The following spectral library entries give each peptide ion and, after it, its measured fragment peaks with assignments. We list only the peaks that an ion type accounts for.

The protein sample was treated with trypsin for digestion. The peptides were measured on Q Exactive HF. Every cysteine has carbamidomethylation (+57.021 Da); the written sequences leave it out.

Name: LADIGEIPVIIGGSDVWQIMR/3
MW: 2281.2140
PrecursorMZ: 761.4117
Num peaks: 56
157.133 10 a2
158.092 2 y1-NH3
159.077 2 int AD-CO
159.092 10 imm(W)
169.133 17 int PV-CO
171.112 6 int IG
175.119 24 y1
185.128 10 b2
185.164 2 int VI-CO
187.071 4 int AD
197.128 23 int PV
199.180 10 int II-CO
201.124 18 int DI-CO
213.159 2 int VI
215.138 4 int EI-CO
227.174 2 int II
228.135 2 int IGG
229.118 13 int DI
242.150 3 int QI
243.134 3 int EI
272.162 2 a3
286.139 2 int DIG
289.132 2 y2-NH3
300.155 42 b3
306.159 12 y2
310.213 21 int IPV
315.142 2 int WQ
317.108 4 int GGSD
385.246 11 a4
413.238 16 b4
415.180 4 int DIGE
419.244 17 y3
423.297 7 int IPVI
530.273 3 y4-NH3
547.301 17 y4
571.306 4 a6
581.290 7 b6-H2O
599.303 33 b6
684.390 9 a7
694.375 7 b7-H2O
712.389 27 b7
733.380 50 y5
809.435 3 b8
832.448 33 y6
890.488 3 b9-H2O
908.510 20 b9
947.474 13 y7
1021.594 4 b10
1034.501 11 y8
1091.531 37 y9
1130.530 8 y10-H2O
1131.526 9 y10-NH3
1148.550 100 y10
1261.640 29 y11
1374.712 11 y12
1570.835 4 y14
Probability: 99%

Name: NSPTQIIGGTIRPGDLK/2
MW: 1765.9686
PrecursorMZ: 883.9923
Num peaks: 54
129.102 15 y1-H2O
130.086 6 y1-NH3
147.113 10 y1
171.112 8 int IG
174.087 10 a2
181.097 6 int PT-H2O
185.092 6 int SP
199.107 11 int PT
202.083 8 b2
212.103 2 int TQ-H2O
214.154 4 int QI-CO
228.133 5 int IGG
230.113 6 int TQ
242.148 6 int QI
260.197 23 y2
270.108 3 int PGD
281.123 4 b3-H2O
299.133 6 b3
309.155 29 int PTQ-H2O
327.166 51 int PTQ
343.196 5 int TQI
382.171 4 b4-H2O
383.152 4 b4-NH3
400.182 4 b4
412.255 9 int QIIG
414.196 4 int SPTQ
440.250 25 int PTQI
510.229 9 b5-H2O
511.212 7 b5-NH3
528.239 9 b5
529.301 14 y5
553.332 4 int PTQII
623.313 6 b6-H2O
624.301 11 b6-NH3
641.324 12 b6
675.891 6 y13-NH3++
685.397 7 y6
774.450 4 y15-H2O++
783.454 17 y15++
798.476 5 y7
899.536 3 y8
956.551 18 y9
995.553 5 y10-H2O
996.542 5 y10-NH3
1013.571 100 y10
1108.638 7 y11-H2O
1126.656 95 y11
1238.684 4 b12
1239.737 37 y12
1350.771 4 y13-NH3
1367.800 10 y13
1468.840 10 y14
1507.781 11 b15
1565.889 7 y15
Probability: 99%

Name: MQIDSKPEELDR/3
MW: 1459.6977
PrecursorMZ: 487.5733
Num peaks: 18
101.071 10 imm(Q)
102.055 8 imm(E)
104.053 63 imm(M)
158.092 5 y1-NH3
175.119 46 y1
243.078 11 b2-NH3
260.107 18 b2
356.145 5 int PEE
379.686 14 y6++
443.736 6 y7++
532.271 12 y4
544.764 6 y9++
601.298 4 y10++
656.825 6 y11-NH3++
661.320 19 y5
758.367 100 y6
973.488 6 y8
1088.523 7 y9
Probability: 99%